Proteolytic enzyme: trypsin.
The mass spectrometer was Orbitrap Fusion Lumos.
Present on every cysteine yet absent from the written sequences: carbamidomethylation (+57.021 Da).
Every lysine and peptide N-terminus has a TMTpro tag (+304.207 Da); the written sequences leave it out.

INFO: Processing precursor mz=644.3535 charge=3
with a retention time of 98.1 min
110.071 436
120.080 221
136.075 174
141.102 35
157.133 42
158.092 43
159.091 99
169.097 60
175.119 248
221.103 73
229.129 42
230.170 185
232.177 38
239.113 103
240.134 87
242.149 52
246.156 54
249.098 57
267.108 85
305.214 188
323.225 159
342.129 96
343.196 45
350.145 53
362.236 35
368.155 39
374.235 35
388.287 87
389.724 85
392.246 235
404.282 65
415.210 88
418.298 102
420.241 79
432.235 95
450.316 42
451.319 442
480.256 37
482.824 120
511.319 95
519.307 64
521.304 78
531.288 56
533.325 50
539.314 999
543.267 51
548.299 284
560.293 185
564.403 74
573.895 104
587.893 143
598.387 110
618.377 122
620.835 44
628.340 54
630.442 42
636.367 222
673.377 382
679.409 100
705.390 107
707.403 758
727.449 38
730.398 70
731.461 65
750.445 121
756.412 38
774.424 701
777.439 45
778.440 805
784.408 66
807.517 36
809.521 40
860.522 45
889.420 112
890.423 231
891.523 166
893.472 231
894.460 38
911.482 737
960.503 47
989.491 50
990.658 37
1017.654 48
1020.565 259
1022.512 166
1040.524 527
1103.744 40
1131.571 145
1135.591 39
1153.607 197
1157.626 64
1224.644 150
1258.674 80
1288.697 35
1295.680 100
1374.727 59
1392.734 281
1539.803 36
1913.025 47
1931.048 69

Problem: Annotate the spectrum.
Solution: [(175.119, "y1"), (246.156, "y2"), (432.235, "y3"), (560.293, "y4"), (673.377, "y5"), (774.424, "y6"), (911.482, "y7"), (1040.524, "y8"), (1153.607, "y9"), (1224.644, "y10"), (1295.680, "y11"), (1392.734, "y12"), (1539.803, "y13"), (392.246, "b1"), (539.314, "b2"), (636.367, "b3"), (707.403, "b4"), (778.440, "b5"), (891.523, "b6"), (1020.565, "b7"), (1157.626, "b8"), (1258.674, "b9"), (158.092, "y1-NH3"), (229.129, "y2-NH3"), (415.210, "y3-NH3"), (543.267, "y4-NH3"), (756.412, "y6-H2O"), (893.472, "y7-H2O"), (894.460, "y7-NH3"), (1022.512, "y8-H2O"), (1135.591, "y9-H2O"), (1374.727, "y12-H2O"), (521.304, "b2-H2O"), (620.835, "b9-H2O^2+"), (511.319, "a2"), (679.409, "a4"), (750.445, "a5"), (1931.048, "precursor"), (141.102, "int PA-CO"), (169.097, "int PA"), (221.103, "int HT-H2O"), (239.113, "int HT"), (240.134, "int PAA"), (242.149, "int IQ"), (249.098, "int EH-H2O"), (267.108, "int EH"), (343.196, "int TIQ"), (350.145, "int EHT-H2O"), (368.155, "int EHT"), (480.256, "int HTIQ"), (110.071, "imm(H)"), (120.080, "imm(F)"), (159.091, "imm(W)"), (305.214, "tag ion")]

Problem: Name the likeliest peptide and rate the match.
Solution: SFPAAIEHTIQWAR, probability 99%

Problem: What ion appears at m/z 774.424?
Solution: The ion y6 gives the peak at m/z 774.424; it corresponds to the last 6 residues (TIQWAR), charge 1+.